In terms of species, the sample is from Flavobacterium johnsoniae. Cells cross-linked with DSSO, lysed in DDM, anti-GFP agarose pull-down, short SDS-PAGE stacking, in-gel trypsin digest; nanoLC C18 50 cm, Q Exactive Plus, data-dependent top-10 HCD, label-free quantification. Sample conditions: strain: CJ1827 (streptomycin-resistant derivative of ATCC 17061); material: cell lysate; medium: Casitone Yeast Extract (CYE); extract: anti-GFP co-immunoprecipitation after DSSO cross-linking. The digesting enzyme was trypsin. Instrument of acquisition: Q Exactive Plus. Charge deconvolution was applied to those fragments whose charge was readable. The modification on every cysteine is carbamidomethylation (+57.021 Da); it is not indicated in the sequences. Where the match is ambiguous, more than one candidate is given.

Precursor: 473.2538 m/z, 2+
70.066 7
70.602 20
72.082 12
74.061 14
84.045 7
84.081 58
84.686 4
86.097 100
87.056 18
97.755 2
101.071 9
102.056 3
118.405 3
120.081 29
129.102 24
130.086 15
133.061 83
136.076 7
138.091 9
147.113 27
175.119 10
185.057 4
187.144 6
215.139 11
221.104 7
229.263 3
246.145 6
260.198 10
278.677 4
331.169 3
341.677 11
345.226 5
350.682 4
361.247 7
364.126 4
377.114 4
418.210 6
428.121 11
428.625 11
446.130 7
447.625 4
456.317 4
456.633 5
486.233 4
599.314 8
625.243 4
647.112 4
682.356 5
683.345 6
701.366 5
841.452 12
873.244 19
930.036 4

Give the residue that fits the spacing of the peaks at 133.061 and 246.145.
Subtraction gives 113.084, which matches the residue mass of leucine or isoleucine (L/I) (113.084).

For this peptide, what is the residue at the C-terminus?
Asparagine (N)

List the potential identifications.
KNENITIN, probability 0.95

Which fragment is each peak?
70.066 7 ?
70.602 20 ?
72.082 12 ?
74.061 14 immonium T
84.045 7 immonium E-H2O
84.081 58 immonium K-NH3
84.686 4 ?
86.097 100 immonium L/I
87.056 18 immonium N
97.755 2 ?
101.071 9 ?
102.056 3 immonium E
118.405 3 ?
120.081 29 ?
129.102 24 ?
130.086 15 ?
133.061 83 y1
136.076 7 ?
138.091 9 ?
147.113 27 ?
175.119 10 ?
185.057 4 ?
187.144 6 ?
215.139 11 ?
221.104 7 ?
229.263 3 ?
246.145 6 y2
260.198 10 ?
278.677 4 ?
331.169 3 ?
341.677 11 b6-H2O++
345.226 5 ?
350.682 4 b6++
361.247 7 ?
364.126 4 ?
377.114 4 ?
418.210 6 ?
428.121 11 ?
428.625 11 ?
446.130 7 ?
447.625 4 ?
456.317 4 ?
456.633 5 ?
486.233 4 b4
599.314 8 b5
625.243 4 ?
647.112 4 ?
682.356 5 b6-H2O
683.345 6 ?
701.366 5 ?
841.452 12 ?
873.244 19 ?
930.036 4 ?